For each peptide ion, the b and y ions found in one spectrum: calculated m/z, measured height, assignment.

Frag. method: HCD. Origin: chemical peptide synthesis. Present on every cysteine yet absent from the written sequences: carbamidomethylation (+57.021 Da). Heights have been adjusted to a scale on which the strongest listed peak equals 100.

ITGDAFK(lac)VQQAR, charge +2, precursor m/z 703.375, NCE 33
1. {175.119, 14.6} (y1)
2. {215.139, 23.8} (b2)
3. {246.156, 15.9} (y2)
4. {272.160, 1.3} (b3)
5. {374.215, 19.5} (y3)
6. {387.187, 7.9} (b4)
7. {401.233, 2.6} (y6²⁺)
8. {458.225, 3.7} (b5)
9. {474.767, 4.5} (y7²⁺)
10. {502.273, 52.7} (y4)
11. {510.285, 1.3} (y8²⁺)
12. {580.801, 0.9} (b10²⁺)
13. {596.309, 0.5} (y10²⁺)
14. {601.342, 78.4} (y5)
15. {605.293, 2.2} (b6)
16. {646.833, 1.1} (y11²⁺)
17. {801.458, 83.3} (y6)
18. {805.409, 1.9} (b7)
19. {904.477, 1.0} (b8)
20. {948.526, 74.7} (y7)
21. {1019.563, 48.6} (y8)
22. {1134.590, 17.7} (y9)
23. {1160.595, 3.5} (b10)
24. {1191.612, 100.0} (y10)
25. {1292.659, 35.3} (y11)

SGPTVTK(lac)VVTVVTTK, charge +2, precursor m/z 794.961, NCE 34
1. {145.061, 1.2} (b2)
2. {147.113, 8.3} (y1)
3. {242.114, 6.7} (b3)
4. {248.160, 11.8} (y2)
5. {343.161, 11.7} (b4)
6. {349.208, 27.8} (y3)
7. {442.230, 8.3} (b5)
8. {448.277, 23.3} (y4)
9. {471.269, 0.8} (b9²⁺)
10. {523.826, 1.5} (y9²⁺)
11. {543.277, 3.4} (b6)
12. {547.345, 11.4} (y5)
13. {574.350, 2.4} (y10²⁺)
14. {648.393, 26.0} (y6)
15. {722.935, 8.6} (y13²⁺)
16. {743.393, 2.8} (b7)
17. {747.461, 31.9} (y7)
18. {842.462, 4.9} (b8)
19. {846.529, 40.1} (y8)
20. {941.530, 1.5} (b9)
21. {1042.578, 0.8} (b10)
22. {1046.646, 32.0} (y9)
23. {1141.646, 0.8} (b11)
24. {1147.693, 100.0} (y10)
25. {1246.762, 22.2} (y11)
26. {1347.809, 8.7} (y12)

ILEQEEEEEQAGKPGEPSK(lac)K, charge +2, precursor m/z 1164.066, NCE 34
1. {147.113, 5.6} (y1)
2. {227.175, 20.9} (b2)
3. {347.229, 12.3} (y2)
4. {356.218, 6.7} (b3)
5. {434.261, 7.7} (y3)
6. {484.277, 6.4} (b4)
7. {531.314, 58.7} (y4)
8. {613.319, 7.0} (b5)
9. {717.378, 3.8} (y6)
10. {742.362, 7.4} (b6)
11. {814.430, 100.0} (y7)
12. {942.525, 8.1} (y8)
13. {999.547, 20.8} (y9)
14. {1070.584, 16.8} (y10)
15. {1129.490, 3.7} (b9)
16. {1198.643, 6.7} (y11)
17. {1327.685, 12.9} (y12)
18. {1456.728, 10.4} (y13)
19. {1585.770, 4.3} (y14)
20. {1714.813, 4.3} (y15)

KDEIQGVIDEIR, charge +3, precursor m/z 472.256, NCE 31
1. {175.119, 58.9} (y1)
2. {209.126, 10.9} (y3²⁺)
3. {243.632, 2.8} (b4²⁺)
4. {244.129, 12.4} (b2)
5. {266.640, 1.0} (y4²⁺)
6. {288.203, 69.1} (y2)
7. {307.661, 7.6} (b5²⁺)
8. {323.182, 12.6} (y5²⁺)
9. {336.172, 4.5} (b6²⁺)
10. {373.172, 11.5} (b3)
11. {417.246, 30.2} (y3)
12. {486.256, 19.1} (b4)
13. {532.273, 100.0} (y4)
14. {614.314, 8.2} (b5)
15. {645.357, 79.0} (y5)
16. {671.336, 50.4} (b6)
17. {770.404, 32.3} (b7)
18. {801.446, 7.2} (y7)
19. {998.515, 0.6} (b9)
20. {1127.558, 2.9} (b10)

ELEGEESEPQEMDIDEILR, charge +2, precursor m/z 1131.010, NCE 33
1. {175.119, 9.9} (y1)
2. {243.134, 9.5} (b2)
3. {288.203, 6.2} (y2)
4. {372.177, 2.8} (b3)
5. {401.287, 5.2} (y3)
6. {429.198, 2.2} (b4)
7. {530.330, 15.5} (y4)
8. {558.241, 2.8} (b5)
9. {645.357, 8.5} (y5)
10. {679.835, 3.2} (y11²⁺)
11. {687.283, 3.2} (b6)
12. {758.441, 14.8} (y6)
13. {873.468, 10.6} (y7)
14. {1004.508, 12.2} (y8)
15. {1133.551, 10.4} (y9)
16. {1261.609, 3.5} (y10)
17. {1358.662, 100.0} (y11)
18. {1487.705, 7.8} (y12)
19. {1574.737, 15.1} (y13)
20. {1703.779, 6.2} (y14)
21. {1889.843, 2.4} (y16)

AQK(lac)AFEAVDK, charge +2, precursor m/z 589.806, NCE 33
1. {147.113, 67.9} (y1)
2. {200.103, 50.1} (b2)
3. {262.140, 56.2} (y2)
4. {361.208, 20.3} (y3)
5. {400.219, 47.0} (b3)
6. {432.245, 34.4} (y4)
7. {471.256, 7.1} (b4)
8. {490.258, 8.3} (y8²⁺)
9. {554.288, 7.5} (y9²⁺)
10. {561.288, 47.8} (y5)
11. {708.356, 50.5} (y6)
12. {779.393, 100.0} (y7)
13. {979.509, 84.4} (y8)

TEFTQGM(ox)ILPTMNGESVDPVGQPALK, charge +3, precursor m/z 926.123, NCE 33
1. {147.113, 39.5} (y1)
2. {231.098, 23.6} (b2)
3. {260.197, 14.4} (y2)
4. {331.234, 27.7} (y3)
5. {405.248, 11.2} (y8²⁺)
6. {428.287, 80.5} (y4)
7. {607.272, 14.0} (b5)
8. {613.367, 34.2} (y6)
9. {664.294, 9.5} (b6)
10. {712.435, 14.5} (y7)
11. {809.488, 100.0} (y8)
12. {811.329, 10.9} (b7)
13. {924.413, 8.5} (b8)
14. {924.515, 43.3} (y9)
15. {926.977, 14.5} (y18²⁺)
16. {1023.583, 19.4} (y10)
17. {1037.497, 17.7} (b9)
18. {1110.615, 13.8} (y11)
19. {1239.658, 9.3} (y12)
20. {1296.679, 19.3} (y13)

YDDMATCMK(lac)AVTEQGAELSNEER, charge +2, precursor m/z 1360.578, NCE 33
1. {175.119, 30.9} (y1)
2. {304.162, 7.9} (y2)
3. {394.124, 54.4} (b3)
4. {547.247, 12.4} (y4)
5. {596.202, 17.0} (b5)
6. {634.279, 55.1} (y5)
7. {747.363, 36.9} (y6)
8. {876.406, 24.4} (y7)
9. {1004.464, 56.5} (y9)
10. {1132.523, 37.9} (y10)
11. {1261.566, 36.6} (y11)
12. {1362.613, 100.0} (y12)
13. {1461.682, 33.2} (y13)

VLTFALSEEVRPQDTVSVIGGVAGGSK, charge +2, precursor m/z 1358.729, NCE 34
1. {147.113, 17.2} (y1)
2. {213.160, 22.7} (b2)
3. {234.145, 20.0} (y2)
4. {291.166, 28.5} (y3)
5. {314.207, 25.4} (b3)
6. {348.188, 88.9} (y4)
7. {419.225, 87.3} (y5)
8. {518.293, 15.4} (y6)
9. {532.313, 7.4} (b5)
10. {575.315, 29.4} (y7)
11. {632.336, 100.0} (y8)
12. {745.420, 35.8} (y9)
13. {844.489, 14.6} (y10)
14. {931.521, 14.2} (y11)
15. {1131.637, 8.1} (y13)
16. {1245.684, 31.9} (b11)
17. {1246.664, 29.7} (y14)
18. {1471.775, 20.7} (y16)
19. {1585.822, 27.6} (b14)

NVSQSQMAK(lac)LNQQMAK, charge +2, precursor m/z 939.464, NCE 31
1. {147.113, 29.6} (y1)
2. {214.119, 100.0} (b2)
3. {218.150, 28.5} (y2)
4. {301.151, 15.9} (b3)
5. {349.190, 29.2} (y3)
6. {429.209, 8.1} (b4)
7. {477.249, 19.3} (y4)
8. {516.241, 21.6} (b5)
9. {605.308, 9.6} (y5)
10. {617.818, 3.8} (y10²⁺)
11. {644.300, 6.6} (b6)
12. {719.350, 55.7} (y6)
13. {725.363, 4.6} (y12²⁺)
14. {765.372, 0.8} (b13²⁺)
15. {775.340, 5.7} (b7)
16. {789.392, 6.8} (y13²⁺)
17. {832.435, 68.6} (y7)
18. {846.377, 12.2} (b8)
19. {882.443, 3.1} (y15²⁺)
20. {1032.551, 48.8} (y8)
21. {1046.494, 4.2} (b9)
22. {1103.588, 47.0} (y9)
23. {1234.628, 31.0} (y10)
24. {1273.620, 1.6} (b11)
25. {1362.687, 18.2} (y11)
26. {1401.679, 0.4} (b12)
27. {1449.719, 27.1} (y12)
28. {1577.777, 4.8} (y13)
29. {1664.809, 6.2} (y14)

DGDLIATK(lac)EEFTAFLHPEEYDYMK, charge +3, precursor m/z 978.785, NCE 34
1. {147.113, 12.3} (y1)
2. {173.056, 12.1} (b2)
3. {278.153, 9.4} (y2)
4. {288.083, 100.0} (b3)
5. {401.167, 41.3} (b4)
6. {441.217, 9.1} (y3)
7. {514.251, 5.9} (b5)
8. {556.244, 5.6} (y4)
9. {585.288, 4.0} (b6)
10. {606.255, 3.1} (y9²⁺)
11. {719.307, 5.2} (y5)
12. {771.850, 2.3} (y12²⁺)
13. {848.349, 4.4} (y6)
14. {895.908, 2.7} (y14²⁺)
15. {1024.951, 2.3} (y16²⁺)
16. {1074.445, 58.2} (y8)
17. {1125.009, 2.4} (y17²⁺)
18. {1175.533, 5.0} (y18²⁺)
19. {1211.051, 3.9} (y19²⁺)
20. {1211.504, 22.5} (y9)
21. {1324.588, 8.3} (y10)
22. {1471.656, 10.5} (y11)
23. {1542.693, 6.2} (y12)
24. {1643.741, 5.3} (y13)
25. {1790.809, 3.8} (y14)

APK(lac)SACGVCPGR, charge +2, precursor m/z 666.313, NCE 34
1. {169.097, 18.0} (b2)
2. {175.119, 67.4} (y1)
3. {232.140, 4.3} (y2)
4. {329.193, 35.8} (y3)
5. {369.213, 100.0} (b3)
6. {372.671, 31.7} (b7²⁺)
7. {456.245, 20.8} (b4)
8. {527.282, 5.7} (b5)
9. {645.314, 14.8} (y6)
10. {805.344, 23.9} (y7)

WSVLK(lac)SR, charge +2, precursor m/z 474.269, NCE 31
1. {175.119, 18.6} (y1)
2. {262.151, 26.2} (y2)
3. {274.119, 18.8} (b2)
4. {288.179, 13.8} (y4²⁺)
5. {337.713, 3.3} (y5²⁺)
6. {373.187, 2.7} (b3)
7. {381.229, 0.6} (y6²⁺)
8. {462.267, 46.7} (y3)
9. {486.271, 2.6} (b4)
10. {575.351, 82.7} (y4)
11. {674.420, 70.0} (y5)
12. {761.452, 100.0} (y6)